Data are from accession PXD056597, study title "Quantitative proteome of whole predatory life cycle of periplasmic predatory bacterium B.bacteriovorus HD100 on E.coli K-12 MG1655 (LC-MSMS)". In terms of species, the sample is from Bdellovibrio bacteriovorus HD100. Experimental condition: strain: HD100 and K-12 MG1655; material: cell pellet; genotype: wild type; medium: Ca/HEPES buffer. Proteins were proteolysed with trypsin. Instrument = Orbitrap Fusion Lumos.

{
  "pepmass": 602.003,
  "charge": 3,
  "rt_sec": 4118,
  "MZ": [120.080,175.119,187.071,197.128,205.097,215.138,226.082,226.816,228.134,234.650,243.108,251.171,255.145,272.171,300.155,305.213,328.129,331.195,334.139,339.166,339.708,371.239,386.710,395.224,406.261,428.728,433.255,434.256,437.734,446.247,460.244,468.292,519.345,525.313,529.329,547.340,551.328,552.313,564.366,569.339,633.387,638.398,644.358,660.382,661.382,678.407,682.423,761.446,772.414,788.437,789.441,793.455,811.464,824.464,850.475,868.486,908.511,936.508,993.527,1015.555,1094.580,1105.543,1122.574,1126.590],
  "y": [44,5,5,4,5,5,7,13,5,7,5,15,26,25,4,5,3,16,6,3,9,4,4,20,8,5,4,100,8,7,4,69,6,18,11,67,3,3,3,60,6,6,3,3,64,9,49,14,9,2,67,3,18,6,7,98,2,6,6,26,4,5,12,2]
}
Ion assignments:
ion	m/z
imm(F)	120.080
y1	175.119
GE internal	187.071
PV internal	197.128
FG internal	205.097
IT internal	215.138
IN internal	228.134
y4^2	234.650
NQ internal	243.108
y2-NH3	255.145
y2	272.171
GEI internal	300.155
whole tag	305.213
FGE internal	334.139
y3	371.239
a1	406.261
b1	434.256
y4	468.292
a2	519.345
b2-H2O	529.329
b2	547.340
y5-H2O	551.328
y5-NH3	552.313
y5	569.339
a3	633.387
b3-NH3	644.358
b3	661.382
y6	682.423
a4	761.446
b4-NH3	772.414
b4	789.441
y7-H2O	793.455
y7	811.464
y8-H2O	850.475
y8	868.486
a5	908.511
b5	936.508
b6	993.527
y9	1015.555
a7	1094.580
b7-NH3	1105.543
b7	1122.574
y10-NH3	1126.590
Best match: (+304.21)-EINQFGEITPVPR
Conf.: firm, 99%
Molecular formula: C75[13C]7H131N19[15N]2O24 | Calculated mass: 1802.9851 Da | Matched intensity: 84% | Measured neutral mass: 1802.987 Da